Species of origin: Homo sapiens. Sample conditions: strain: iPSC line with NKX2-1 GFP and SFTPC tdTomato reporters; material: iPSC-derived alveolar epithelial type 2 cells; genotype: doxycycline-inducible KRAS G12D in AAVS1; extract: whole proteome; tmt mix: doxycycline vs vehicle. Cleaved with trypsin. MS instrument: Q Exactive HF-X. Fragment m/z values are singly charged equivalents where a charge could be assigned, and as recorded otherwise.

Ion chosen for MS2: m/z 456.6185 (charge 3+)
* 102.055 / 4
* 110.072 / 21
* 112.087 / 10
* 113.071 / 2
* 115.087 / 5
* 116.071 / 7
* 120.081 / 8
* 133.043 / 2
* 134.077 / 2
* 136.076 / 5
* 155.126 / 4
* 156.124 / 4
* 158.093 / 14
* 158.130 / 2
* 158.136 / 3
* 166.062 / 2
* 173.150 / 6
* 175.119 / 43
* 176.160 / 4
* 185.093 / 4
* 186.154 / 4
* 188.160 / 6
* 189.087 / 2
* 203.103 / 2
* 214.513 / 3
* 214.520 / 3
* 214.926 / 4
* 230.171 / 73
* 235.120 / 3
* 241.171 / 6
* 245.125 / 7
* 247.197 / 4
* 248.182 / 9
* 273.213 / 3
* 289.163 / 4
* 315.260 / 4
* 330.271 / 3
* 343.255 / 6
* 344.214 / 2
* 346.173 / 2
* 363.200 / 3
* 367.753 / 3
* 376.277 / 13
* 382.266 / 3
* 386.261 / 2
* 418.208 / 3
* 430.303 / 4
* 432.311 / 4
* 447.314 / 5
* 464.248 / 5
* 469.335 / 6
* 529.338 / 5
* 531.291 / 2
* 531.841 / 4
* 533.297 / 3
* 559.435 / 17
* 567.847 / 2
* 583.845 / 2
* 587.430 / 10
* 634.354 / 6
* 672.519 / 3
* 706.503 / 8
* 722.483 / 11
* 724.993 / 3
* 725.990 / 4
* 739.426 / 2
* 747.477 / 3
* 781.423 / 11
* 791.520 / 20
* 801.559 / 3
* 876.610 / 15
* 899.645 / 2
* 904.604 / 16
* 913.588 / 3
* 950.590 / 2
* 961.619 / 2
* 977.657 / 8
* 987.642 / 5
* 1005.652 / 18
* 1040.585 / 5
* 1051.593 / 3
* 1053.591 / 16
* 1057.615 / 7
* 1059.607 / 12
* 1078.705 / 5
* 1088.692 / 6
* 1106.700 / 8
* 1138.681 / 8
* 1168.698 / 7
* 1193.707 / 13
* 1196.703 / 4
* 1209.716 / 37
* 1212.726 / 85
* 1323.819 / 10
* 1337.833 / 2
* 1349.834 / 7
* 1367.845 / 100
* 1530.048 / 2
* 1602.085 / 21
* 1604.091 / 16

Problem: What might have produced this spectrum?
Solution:
#1 (+229.16)-K(+229.16)FGLTTSR (confident)

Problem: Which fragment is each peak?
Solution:
1367.85 → precursor
230.17 → tag ion
175.12 → y1
791.52 → b3
1005.65 → b5
559.44 → a1
904.60 → b4
876.61 → a4
158.09 → y1-NH3
781.42 → y7
587.43 → b1
112.09 → imm. R-NH3
120.08 → imm. F
977.66 → a5
706.50 → a2
1106.70 → b6
245.13 → y2-NH3
1088.69 → b6-H2O
634.35 → y6
1078.71 → a6
987.64 → b5-H2O
464.25 → y4
367.75 → b2²⁺
363.20 → y3
346.17 → y3-NH3